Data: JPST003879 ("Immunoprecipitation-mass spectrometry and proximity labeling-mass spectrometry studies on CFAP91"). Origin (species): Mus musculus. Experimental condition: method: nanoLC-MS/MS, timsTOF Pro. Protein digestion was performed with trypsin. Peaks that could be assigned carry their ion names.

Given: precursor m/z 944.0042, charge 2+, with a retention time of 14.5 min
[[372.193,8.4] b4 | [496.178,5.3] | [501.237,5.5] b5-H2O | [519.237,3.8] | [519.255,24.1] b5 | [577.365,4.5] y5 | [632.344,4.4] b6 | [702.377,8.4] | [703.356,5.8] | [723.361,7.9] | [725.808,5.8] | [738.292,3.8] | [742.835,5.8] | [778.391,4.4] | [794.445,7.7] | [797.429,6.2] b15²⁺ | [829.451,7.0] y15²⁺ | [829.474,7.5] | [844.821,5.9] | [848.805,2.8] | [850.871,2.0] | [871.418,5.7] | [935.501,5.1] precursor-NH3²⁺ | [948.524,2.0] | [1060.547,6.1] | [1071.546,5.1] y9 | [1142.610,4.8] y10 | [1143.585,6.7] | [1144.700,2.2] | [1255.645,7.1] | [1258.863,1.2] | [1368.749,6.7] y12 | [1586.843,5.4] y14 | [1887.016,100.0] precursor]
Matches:
#1 (+57.02)-ATAAFILANEHNVALFK (confidence 0.75)